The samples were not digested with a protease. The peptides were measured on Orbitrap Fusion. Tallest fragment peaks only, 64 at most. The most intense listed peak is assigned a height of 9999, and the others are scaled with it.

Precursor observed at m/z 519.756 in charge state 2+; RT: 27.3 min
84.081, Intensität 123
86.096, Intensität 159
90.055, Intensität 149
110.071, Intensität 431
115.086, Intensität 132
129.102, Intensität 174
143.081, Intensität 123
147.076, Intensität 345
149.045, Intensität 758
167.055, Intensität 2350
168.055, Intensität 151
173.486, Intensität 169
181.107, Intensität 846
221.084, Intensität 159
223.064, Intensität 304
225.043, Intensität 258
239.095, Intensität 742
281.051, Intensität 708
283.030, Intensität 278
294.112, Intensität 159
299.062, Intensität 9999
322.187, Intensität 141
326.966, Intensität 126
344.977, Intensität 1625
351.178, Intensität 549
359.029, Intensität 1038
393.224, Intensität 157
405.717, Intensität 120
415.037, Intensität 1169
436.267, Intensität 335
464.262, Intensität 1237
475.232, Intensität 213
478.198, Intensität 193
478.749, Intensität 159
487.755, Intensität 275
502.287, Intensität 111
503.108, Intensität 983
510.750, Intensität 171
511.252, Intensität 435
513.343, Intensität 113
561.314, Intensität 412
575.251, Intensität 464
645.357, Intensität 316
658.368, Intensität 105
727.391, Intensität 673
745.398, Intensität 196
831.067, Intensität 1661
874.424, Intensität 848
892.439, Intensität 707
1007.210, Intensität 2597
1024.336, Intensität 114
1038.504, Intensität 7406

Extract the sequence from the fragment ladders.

The precursor at m/z 519.756 with charge 2+ has a neutral mass of 1037.497 Da.

y ladder, starting at 19.018 for water plus a proton, read from the C-terminus:
y1 90.055: +71.037 = A
y2 147.076: +57.021 = G
y3 294.112: +147.036 = M(+15.99)
y5 478.198: +184.086 = a mass that would fit P + S
y6 575.251: +97.053 = P
Subtract the last y ion from the whole peptide (MH+): 463.25 = unidentified residues

In the b series, reading runs from the N-terminus and begins at a proton (1.007):
b2 143.081: +142.074 = maybe A + A
b4 351.178: +208.097 = a mass that would fit A + H
b5 464.262: +113.084 = L/I
b6 561.314: +97.052 = P
b7 658.368: +97.054 = P
b8 745.398: +87.030 = S
b9 892.439: +147.041 = M(+15.99)
From the final b ion to the full peptide (MH+, water subtracted): 128.06 = a mass that would fit Q, or A + G

That gives (142.074 Da)(208.097 Da)LPPSM[Oxidation]GA; these steps do not settle the rest. Mass does not tell L from I, so L stands for either.

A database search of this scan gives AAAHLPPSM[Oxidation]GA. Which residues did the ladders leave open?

Gap 142.074 -> AA (142.074)
Gap 208.097 -> AH (208.096)
Its calculated mass is 1037.496 Da, and the precursor gives 1037.497.

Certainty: 0.99
Annotation:
precursor+: 1038.504
b5+: 464.262
b9-H2O+: 874.424
b9+: 892.439
b8-H2O+: 727.391
b4+: 351.178
y6+: 575.251
y6-CH4SO+: 511.252
Imm-H: 110.071
b6+: 561.314
y2+: 147.076
a5+: 436.267
precursor-CH4SO++: 487.755
b10++: 475.232
b8+: 745.398
y5+: 478.198
precursor-H2O++: 510.750
y3+: 294.112
Imm-L/I: 86.096
y1+: 90.055
a2+: 115.086
b2+: 143.081
b7+: 658.368